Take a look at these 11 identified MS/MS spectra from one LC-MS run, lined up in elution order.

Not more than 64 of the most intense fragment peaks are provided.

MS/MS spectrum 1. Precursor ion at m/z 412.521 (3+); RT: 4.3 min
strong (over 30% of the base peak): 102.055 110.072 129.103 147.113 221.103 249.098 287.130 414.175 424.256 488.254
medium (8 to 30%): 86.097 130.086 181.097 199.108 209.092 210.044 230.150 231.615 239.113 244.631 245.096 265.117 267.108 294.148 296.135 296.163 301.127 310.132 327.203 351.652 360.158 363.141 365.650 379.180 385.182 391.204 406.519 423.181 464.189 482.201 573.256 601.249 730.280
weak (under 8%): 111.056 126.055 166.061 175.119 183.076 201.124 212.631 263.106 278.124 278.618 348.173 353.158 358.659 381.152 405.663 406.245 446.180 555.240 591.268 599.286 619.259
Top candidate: EHNTHEPPM[Oxidation]K
Assignment confidence: 99%
Other candidates: none found
Monoisotopic mass: 1234.5401 Da; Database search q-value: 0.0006; Species: Caenorhabditis elegans
What each peak is:
  102.055 a1
  110.072 imm. H
  129.103 y1-H2O
  130.086 y1-NH3
  147.113 y1
  212.631 y4-CH4SO++
  230.150 y2-CH4SO
  239.113 a2
  244.631 y4++
  245.096 internal-PM[Oxidation]
  249.098 b2-H2O
  267.108 b2
  294.148 y2
  301.127 b5-H2O++
  310.132 b5++
  327.203 y3-CH4SO
  353.158 a3
  363.141 b3-H2O
  365.650 b6-H2O++
  381.152 b3
  391.204 y3
  406.519 precursor-H2O+++
  414.175 b7-H2O++
  423.181 b7++
  424.256 y4-CH4SO
  464.189 b4-H2O
  482.201 b4
  488.254 y4
  591.268 a5
  599.286 y5-H2O
  601.249 b5-H2O
  619.259 b5

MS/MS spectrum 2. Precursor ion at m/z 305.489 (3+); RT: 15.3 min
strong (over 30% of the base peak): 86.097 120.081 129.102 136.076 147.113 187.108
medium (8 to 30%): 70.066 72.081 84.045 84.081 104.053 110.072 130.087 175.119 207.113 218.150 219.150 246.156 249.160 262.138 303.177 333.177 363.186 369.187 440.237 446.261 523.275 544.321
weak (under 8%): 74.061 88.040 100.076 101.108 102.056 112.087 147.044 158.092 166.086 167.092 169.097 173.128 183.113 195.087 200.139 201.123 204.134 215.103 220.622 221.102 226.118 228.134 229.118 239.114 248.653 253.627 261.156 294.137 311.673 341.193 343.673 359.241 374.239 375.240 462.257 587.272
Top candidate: LDVM[Oxidation]HQR
Assignment confidence: 95%
Other candidates: none found
Monoisotopic mass: 913.4440 Da; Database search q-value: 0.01; Species: Caenorhabditis elegans
What each peak is:
  72.081 imm. V
  84.045 imm. Q-NH3
  86.097 imm. L/I
  88.040 imm. D
  104.053 imm. M
  110.072 imm. H
  112.087 imm. R-NH3
  158.092 y1-NH3
  175.119 y1
  201.123 a2
  220.622 y3++
  229.118 b2
  294.137 y4++
  303.177 y2
  311.673 y5-CH4SO++
  343.673 y5++
  440.237 y3
  523.275 y4-CH4SO
  587.272 y4

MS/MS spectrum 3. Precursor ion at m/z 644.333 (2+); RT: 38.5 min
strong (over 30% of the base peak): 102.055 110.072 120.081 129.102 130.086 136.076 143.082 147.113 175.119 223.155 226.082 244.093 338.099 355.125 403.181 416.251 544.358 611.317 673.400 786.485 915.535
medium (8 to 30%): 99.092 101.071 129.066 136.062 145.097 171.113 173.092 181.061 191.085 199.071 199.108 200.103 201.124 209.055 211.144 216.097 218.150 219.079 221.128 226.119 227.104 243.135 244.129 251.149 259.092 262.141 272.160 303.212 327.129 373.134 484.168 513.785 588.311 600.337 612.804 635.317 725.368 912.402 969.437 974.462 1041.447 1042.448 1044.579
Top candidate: ENEELEQIRK
Assignment confidence: 99%
Other candidates: none found
Monoisotopic mass: 1286.6466 Da; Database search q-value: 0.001; Species: Caenorhabditis elegans
What each peak is:
  101.071 imm. Q
  102.055 a1
  129.102 y1-H2O
  130.086 y1-NH3
  147.113 y1
  216.097 a2
  226.082 b2-H2O
  244.093 b2
  303.212 y2
  355.125 b3-H2O
  373.134 b3
  484.168 b4-H2O
  513.785 y8-H2O++
  544.358 y4
  673.400 y5
  786.485 y6
  915.535 y7
  1044.579 y8

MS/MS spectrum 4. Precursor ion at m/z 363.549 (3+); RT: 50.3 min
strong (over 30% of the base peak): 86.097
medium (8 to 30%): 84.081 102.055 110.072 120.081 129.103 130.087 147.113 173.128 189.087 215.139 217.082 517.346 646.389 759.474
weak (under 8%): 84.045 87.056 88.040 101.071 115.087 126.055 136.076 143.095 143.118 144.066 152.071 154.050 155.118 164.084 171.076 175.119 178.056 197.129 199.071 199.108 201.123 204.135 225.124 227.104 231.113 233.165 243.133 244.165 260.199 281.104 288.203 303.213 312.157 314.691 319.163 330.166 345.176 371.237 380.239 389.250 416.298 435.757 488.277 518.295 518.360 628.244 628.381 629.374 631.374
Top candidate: LSELETLRK
Assignment confidence: 99%
Other candidates: none found
Monoisotopic mass: 1087.6237 Da; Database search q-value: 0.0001; Species: Caenorhabditis elegans
What each peak is:
  84.045 imm. E-H2O
  84.081 imm. K-NH3
  86.097 imm. L/I
  102.055 imm. E
  129.103 y1-H2O
  130.087 y1-NH3
  147.113 y1
  173.128 a2
  189.087 internal-SE-CO
  197.129 internal-TL-H2O
  199.071 internal-SE-H2O
  201.123 b2
  215.139 internal-TL
  217.082 internal-SE
  225.124 internal-EL-H2O
  243.133 internal-EL
  303.213 y2
  312.157 b3-H2O
  314.691 y5-H2O++
  330.166 b3
  371.237 y6-H2O++
  380.239 y6++
  416.298 y3
  435.757 y7-H2O++
  488.277 y8++
  517.346 y4
  628.381 y5-H2O
  646.389 y5
  759.474 y6

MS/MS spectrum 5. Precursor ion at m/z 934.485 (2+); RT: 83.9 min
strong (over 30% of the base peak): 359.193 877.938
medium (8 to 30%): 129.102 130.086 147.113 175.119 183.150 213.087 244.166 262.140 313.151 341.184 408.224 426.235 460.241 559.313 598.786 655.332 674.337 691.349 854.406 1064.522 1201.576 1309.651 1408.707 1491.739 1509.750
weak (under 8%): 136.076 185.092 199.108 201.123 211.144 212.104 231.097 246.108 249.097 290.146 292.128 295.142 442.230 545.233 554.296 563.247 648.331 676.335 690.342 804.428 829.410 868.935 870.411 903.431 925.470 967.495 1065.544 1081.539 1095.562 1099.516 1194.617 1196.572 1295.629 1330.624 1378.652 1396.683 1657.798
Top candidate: IPGGTIQHYQVDVTPDK
Assignment confidence: 99%
Other candidates: none found
Monoisotopic mass: 1866.9476 Da; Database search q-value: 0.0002; Species: Caenorhabditis elegans
What each peak is:
  129.102 y1-H2O
  130.086 y1-NH3
  136.076 imm. Y
  147.113 y1
  183.150 a2
  185.092 internal-PD-CO
  199.108 internal-TP
  201.123 internal-VT
  211.144 b2
  212.104 internal-PGG
  213.087 internal-PD
  262.140 y2
  292.128 internal-YQ
  313.151 internal-PGGT
  341.184 y3-H2O
  359.193 y3
  408.224 b5-H2O
  426.235 b5
  442.230 y4-H2O
  460.241 y4
  554.296 internal-PGGTIQ
  559.313 y5
  655.332 b12++
  674.337 y6
  804.428 b8
  829.410 y15++
  868.935 y16-H2O++
  877.938 y16++
  925.470 precursor-H2O++
  967.495 b9
  1064.522 y9
  1095.562 b10
  1194.617 b11
  1201.576 y10
  1309.651 b12
  1408.707 b13
  1491.739 b14-H2O
  1509.750 b14
  1657.798 y15

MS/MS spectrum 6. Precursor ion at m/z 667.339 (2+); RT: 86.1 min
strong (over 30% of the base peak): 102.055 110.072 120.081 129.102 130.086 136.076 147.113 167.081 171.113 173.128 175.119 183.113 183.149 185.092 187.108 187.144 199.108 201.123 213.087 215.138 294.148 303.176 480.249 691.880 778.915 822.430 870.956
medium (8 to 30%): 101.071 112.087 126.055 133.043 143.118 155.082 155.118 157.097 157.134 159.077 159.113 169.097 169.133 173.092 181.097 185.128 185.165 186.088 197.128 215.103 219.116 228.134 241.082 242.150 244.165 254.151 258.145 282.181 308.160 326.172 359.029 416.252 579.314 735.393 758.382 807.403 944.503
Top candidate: DPLNDTVVSVM[Oxidation]K
Assignment confidence: 99%
Other candidates: none found
Monoisotopic mass: 1332.6595 Da; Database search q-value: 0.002; Species: Caenorhabditis elegans
What each peak is:
  129.102 y1-H2O
  130.086 y1-NH3
  147.113 y1
  185.092 a2
  213.087 b2
  294.148 y2
  308.160 b3-H2O
  326.172 b3
  416.252 y4-CH4SO
  480.249 y4
  579.314 y5
  944.503 y9-CH4SO

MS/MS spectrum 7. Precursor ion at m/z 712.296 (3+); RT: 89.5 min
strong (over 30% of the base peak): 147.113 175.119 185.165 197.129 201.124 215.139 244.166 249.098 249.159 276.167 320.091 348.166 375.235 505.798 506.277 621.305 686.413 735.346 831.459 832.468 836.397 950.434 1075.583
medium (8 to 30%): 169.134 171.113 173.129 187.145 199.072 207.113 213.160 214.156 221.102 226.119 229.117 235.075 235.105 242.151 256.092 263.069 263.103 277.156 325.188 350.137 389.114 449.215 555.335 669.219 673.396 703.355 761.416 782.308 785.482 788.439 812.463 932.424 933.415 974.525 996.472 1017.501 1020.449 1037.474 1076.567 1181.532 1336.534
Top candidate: GDM[Oxidation]SFDISDNSNTNDMVTR
Assignment confidence: 99%
Other candidates: none found
Monoisotopic mass: 2133.8579 Da; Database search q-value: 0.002; Species: Caenorhabditis elegans
What each peak is:
  175.119 y1
  256.092 b3-CH4SO
  276.167 y2
  320.091 b3
  350.137 internal-SFD
  375.235 y3
  389.114 b4-H2O
  506.277 y4
  621.305 y5
  669.219 b6
  735.346 y6
  782.308 b7
  836.397 y7
  932.424 y8-H2O
  933.415 y8-NH3
  950.434 y8
  1020.449 y9-NH3
  1037.474 y9
  1336.534 y12-NH3

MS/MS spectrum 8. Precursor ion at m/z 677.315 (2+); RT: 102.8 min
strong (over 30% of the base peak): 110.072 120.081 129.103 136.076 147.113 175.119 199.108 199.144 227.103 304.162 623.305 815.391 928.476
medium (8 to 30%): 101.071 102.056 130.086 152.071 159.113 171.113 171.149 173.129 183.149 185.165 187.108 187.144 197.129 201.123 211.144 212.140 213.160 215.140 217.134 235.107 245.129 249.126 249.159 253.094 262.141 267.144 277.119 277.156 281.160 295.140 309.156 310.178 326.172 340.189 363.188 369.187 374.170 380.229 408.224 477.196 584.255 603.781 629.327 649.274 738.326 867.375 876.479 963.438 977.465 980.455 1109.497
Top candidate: FPELEDPYTDK
Assignment confidence: 99%
Other candidates: none found
Monoisotopic mass: 1352.6136 Da; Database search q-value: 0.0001; Species: Caenorhabditis elegans
What each peak is:
  102.056 imm. E
  120.081 imm. F
  129.103 y1-H2O
  130.086 y1-NH3
  136.076 imm. Y
  147.113 y1
  217.134 a2
  245.129 b2
  262.141 y2
  340.189 internal-PEL
  363.188 y3
  374.170 b3
  477.196 internal-DPYT
  584.255 internal-PELED
  603.781 y10++
  623.305 y5
  738.326 y6
  867.375 y7
  963.438 y8-NH3
  980.455 y8
  1109.497 y9

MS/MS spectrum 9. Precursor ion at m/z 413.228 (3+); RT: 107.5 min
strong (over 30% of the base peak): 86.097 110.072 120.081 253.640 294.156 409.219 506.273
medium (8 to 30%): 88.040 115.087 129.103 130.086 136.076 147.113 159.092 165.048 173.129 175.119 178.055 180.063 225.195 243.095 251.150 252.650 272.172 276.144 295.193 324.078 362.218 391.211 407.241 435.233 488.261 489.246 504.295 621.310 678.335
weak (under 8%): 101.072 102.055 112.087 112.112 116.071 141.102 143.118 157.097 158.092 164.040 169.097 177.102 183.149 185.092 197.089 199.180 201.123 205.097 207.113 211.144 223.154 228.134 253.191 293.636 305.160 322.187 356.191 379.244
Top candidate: GVHLPLDPSFR
Assignment confidence: 99%
Other candidates: none found
Monoisotopic mass: 1236.6615 Da; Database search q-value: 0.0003; Species: Caenorhabditis elegans
What each peak is:
  86.097 imm. L/I
  88.040 imm. D
  110.072 imm. H
  112.087 imm. R-NH3
  120.081 imm. F
  129.103 a2
  157.097 b2
  158.092 y1-NH3
  175.119 y1
  183.149 internal-LP-CO
  185.092 internal-PS
  211.144 internal-LP
  223.154 internal-HL-CO
  251.150 internal-HL
  252.650 b5++
  253.640 y4++
  276.144 b3-H2O
  294.156 b3
  305.160 y2-NH3
  322.187 y2
  379.244 a4
  391.211 y3-H2O
  407.241 b4
  409.219 y3
  488.261 y4-H2O
  489.246 y4-NH3
  504.295 b5
  506.273 y4

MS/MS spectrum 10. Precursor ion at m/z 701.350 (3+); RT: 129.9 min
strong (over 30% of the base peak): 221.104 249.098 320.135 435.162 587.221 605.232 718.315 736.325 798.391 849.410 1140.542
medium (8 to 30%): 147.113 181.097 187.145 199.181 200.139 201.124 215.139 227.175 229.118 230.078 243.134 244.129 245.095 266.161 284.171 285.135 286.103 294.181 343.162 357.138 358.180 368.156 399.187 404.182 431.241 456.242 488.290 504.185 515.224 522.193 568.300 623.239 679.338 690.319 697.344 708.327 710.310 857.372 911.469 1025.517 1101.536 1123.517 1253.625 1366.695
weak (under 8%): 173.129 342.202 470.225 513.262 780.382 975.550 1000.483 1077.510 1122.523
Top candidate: [Gln->pyro-Glu]-QHADSTIIIDNLTEHFHK
Assignment confidence: 99%
Other candidates: none found
Monoisotopic mass: 2101.0229 Da; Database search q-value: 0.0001; Species: Caenorhabditis elegans
What each peak is:
  147.113 y1
  187.145 internal-TI-CO
  199.181 internal-II-CO
  201.124 internal-ID-CO
  215.139 internal-TI
  221.104 a2
  227.175 internal-II
  229.118 internal-ID
  230.078 internal-DN
  249.098 b2
  266.161 y2-H2O
  284.171 y2
  285.135 internal-HF
  320.135 b3
  342.202 internal-IID
  343.162 internal-IDN
  368.156 internal-TEH
  431.241 y3
  435.162 b4
  456.242 y7++
  504.185 b5-H2O
  513.262 y8++
  515.224 internal-TEHF
  522.193 b5
  568.300 y4
  605.232 b6-H2O
  623.239 b6
  679.338 y5-H2O
  697.344 y5
  708.327 a7
  718.315 b7-H2O
  736.325 b7
  780.382 y6-H2O
  798.391 y6
  849.410 b8
  911.469 y7
  1025.517 y8
  1077.510 b10
  1122.523 y9-H2O
  1123.517 y9-NH3
  1140.542 y9
  1253.625 y10
  1366.695 y11

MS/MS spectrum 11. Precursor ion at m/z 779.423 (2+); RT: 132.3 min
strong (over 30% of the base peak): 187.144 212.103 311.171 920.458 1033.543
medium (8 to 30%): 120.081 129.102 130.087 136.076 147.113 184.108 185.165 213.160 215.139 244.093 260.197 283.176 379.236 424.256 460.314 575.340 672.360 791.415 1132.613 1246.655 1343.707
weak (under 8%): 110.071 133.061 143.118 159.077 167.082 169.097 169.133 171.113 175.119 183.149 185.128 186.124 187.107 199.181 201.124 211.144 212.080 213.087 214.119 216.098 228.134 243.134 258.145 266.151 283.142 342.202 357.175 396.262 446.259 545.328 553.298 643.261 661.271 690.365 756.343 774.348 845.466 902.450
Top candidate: TLPNVIETDDSLLK
Assignment confidence: 99%
Other candidates: none found
Monoisotopic mass: 1556.8298 Da; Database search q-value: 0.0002; Species: Caenorhabditis elegans
What each peak is:
  129.102 y1-H2O
  130.087 y1-NH3
  147.113 y1
  187.144 a2
  215.139 b2
  260.197 y2
  311.171 internal-PNV
  342.202 internal-VIE
  424.256 internal-LPNV
  460.314 y4
  553.298 internal-PNVIE
  575.340 y5
  672.360 y12++
  690.365 y6
  791.415 y7
  902.450 y8-H2O
  920.458 y8
  1033.543 y9
  1132.613 y10
  1246.655 y11
  1343.707 y12

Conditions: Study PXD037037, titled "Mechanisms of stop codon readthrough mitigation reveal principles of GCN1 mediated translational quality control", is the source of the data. Species listed for the study: Caenorhabditis elegans and Homo sapiens. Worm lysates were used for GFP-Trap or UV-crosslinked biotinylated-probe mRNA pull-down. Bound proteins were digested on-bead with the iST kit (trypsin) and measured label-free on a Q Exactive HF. Peptides were generated by digestion with trypsin. Instrument: Q Exactive HF, HCD.